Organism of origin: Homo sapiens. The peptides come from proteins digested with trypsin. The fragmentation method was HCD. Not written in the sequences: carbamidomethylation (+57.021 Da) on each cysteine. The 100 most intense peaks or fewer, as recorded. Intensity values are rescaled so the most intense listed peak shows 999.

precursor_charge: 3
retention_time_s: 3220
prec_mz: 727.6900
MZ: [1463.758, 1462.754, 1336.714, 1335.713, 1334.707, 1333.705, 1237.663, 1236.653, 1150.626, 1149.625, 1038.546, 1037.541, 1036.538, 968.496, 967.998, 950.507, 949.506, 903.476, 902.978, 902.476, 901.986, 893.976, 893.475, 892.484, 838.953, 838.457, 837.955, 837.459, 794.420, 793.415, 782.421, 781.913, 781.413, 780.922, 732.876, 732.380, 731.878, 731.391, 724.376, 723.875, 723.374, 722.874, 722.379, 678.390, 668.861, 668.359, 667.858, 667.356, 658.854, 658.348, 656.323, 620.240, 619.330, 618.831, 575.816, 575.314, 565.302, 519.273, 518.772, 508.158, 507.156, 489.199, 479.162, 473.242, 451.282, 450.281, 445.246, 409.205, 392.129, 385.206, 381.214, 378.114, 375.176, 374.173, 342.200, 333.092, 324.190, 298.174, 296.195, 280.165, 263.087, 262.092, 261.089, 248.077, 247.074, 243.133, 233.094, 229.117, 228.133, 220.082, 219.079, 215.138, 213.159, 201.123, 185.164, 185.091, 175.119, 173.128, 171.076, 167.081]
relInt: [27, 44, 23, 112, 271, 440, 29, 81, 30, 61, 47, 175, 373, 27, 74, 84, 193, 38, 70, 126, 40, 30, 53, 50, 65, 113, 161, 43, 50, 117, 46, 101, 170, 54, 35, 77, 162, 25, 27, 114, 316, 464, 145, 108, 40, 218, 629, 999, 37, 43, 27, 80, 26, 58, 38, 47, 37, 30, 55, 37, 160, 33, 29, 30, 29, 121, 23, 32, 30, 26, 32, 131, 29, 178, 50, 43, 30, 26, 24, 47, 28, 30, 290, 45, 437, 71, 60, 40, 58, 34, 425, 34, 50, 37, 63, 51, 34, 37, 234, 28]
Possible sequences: {"DMMELVQ[+0.9840]PSISGVDLDKFR": "firm, 99%"}
Formula: C94H153N23O32S2
Bond coverage: 16 of 18
Source protein: Secretagogin (SCGN, O76038)
Organism: Homo sapiens
Measured neutral mass: 2180.048 Da
Stretches of unproven order: D1-M2, K17-F18
Assignments: 175.119: y1; 450.281: y3; 565.302: y4; 678.390: y5; 793.415: y6; 892.484: y7; 949.506: y8; 1036.538: y9; 518.772: y9^2; 1149.625: y10; 575.314: y10^2; 1236.653: y11; 618.831: y11^2; 1333.705: y12; 667.356: y12^2; 1462.754: y13; 731.878: y13^2; 781.413: y14^2; 837.955: y15^2; 902.476: y16^2; 967.998: y17^2; 247.074: b2; 378.114: b3; 507.156: b4; 620.240: b5; 658.348: y12-H2O^2; 722.874: y13-H2O^2; 893.475: y16-H2O^2; 219.079: a2; 479.162: a4; 167.081: int. PS-H2O; 173.128: int. SI-CO; 185.091: int. PS; 185.164: int. LV-CO; 201.123: int. SI; 213.159: int. LV; 215.138: int. EL-CO; 229.117: int. VQ[+0.9840]; 233.094: int. ME-CO; 243.133: int. EL; 261.089: int. ME; 263.087: int. MM; 280.165: int. PSI-H2O; 298.174: int. PSI; 324.190: int. ELV-H2O; 342.200: int. ELV; 374.173: int. MEL; 385.206: int. PSIS; 392.129: int. MME; 473.242: int. MELV; 220.082: a2 13C; 248.077: b2 13C; 262.092: int. ME 13C; 375.176: int. MEL 13C; 451.282: y3 13C; 508.158: b4 13C; 519.273: y9^2 13C; 575.816: y10^2 13C; 619.330: y11^2 13C; 658.854: y12-H2O^2 13C; 667.858: y12^2 13C; 668.359: y12^2 13C2; 668.861: y12^2 13C3; 723.374: y13-H2O^2 13C; 723.875: y13-H2O^2 13C2; 724.376: y13-H2O^2 13C3; 732.380: y13^2 13C; 732.876: y13^2 13C2; 781.913: y14^2 13C; 782.421: y14^2 13C2; 794.420: y6 13C; 838.457: y15^2 13C; 838.953: y15^2 13C2; 893.976: y16-H2O^2 13C; 902.978: y16^2 13C; 903.476: y16^2 13C2; 950.507: y8 13C; 968.496: y17^2 13C; 1037.541: y9 13C; 1038.546: y9 13C2; 1150.626: y10 13C; 1237.663: y11 13C; 1334.707: y12 13C; 1335.713: y12 13C2; 1336.714: y12 13C3; 1463.758: y13 13C